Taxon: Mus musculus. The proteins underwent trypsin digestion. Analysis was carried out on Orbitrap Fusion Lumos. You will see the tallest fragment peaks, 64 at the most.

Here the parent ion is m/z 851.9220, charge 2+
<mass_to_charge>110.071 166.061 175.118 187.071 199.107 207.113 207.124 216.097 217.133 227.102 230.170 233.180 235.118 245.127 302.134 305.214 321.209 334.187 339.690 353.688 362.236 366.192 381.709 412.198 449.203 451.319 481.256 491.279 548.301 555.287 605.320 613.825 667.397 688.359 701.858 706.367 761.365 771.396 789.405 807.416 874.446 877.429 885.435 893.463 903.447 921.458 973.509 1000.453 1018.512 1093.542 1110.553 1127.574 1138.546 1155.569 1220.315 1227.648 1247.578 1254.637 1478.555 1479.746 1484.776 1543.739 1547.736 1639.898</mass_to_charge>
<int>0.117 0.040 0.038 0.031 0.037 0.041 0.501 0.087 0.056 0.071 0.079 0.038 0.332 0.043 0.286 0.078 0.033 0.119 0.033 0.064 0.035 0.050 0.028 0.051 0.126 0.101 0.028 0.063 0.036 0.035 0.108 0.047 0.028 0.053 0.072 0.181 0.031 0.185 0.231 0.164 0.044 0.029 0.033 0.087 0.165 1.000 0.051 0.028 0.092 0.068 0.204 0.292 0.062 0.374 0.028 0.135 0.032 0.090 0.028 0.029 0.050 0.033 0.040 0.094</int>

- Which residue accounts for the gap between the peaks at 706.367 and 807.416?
  Between the peaks lies a gap of 101.049, matching threonine (T), for which the residue mass is 101.048.

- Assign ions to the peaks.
  - 302.134: y3
- 449.203: y4
- 362.236: b1
- 491.279: b2
- 548.301: b3
- 605.320: b4
- 706.367: b5
- 807.416: b6
- 921.458: b7
- 1018.512: b8
- 1155.569: b9
- 1254.637: b10
- 187.071: y2-H2O
- 688.359: b5-H2O
- 789.405: b6-H2O
- 903.447: b7-H2O
- 1138.546: b9-NH3
- 893.463: a7
- 1127.574: a9
- 199.107: int(PE-CO)
- 207.124: int(PH-CO)
- 216.097: int(TN)
- 217.133: int(FP-CO)
- 227.102: int(PE)
- 235.118: int(PH)
- 245.127: int(FP)
- 334.187: int(PHV)
- 481.256: int(PHVF)
- 110.071: imm H
- 305.214: tag ion

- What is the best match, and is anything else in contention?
  (tmtpro)-GEGGTTNPHVFPEG
Confidence: secure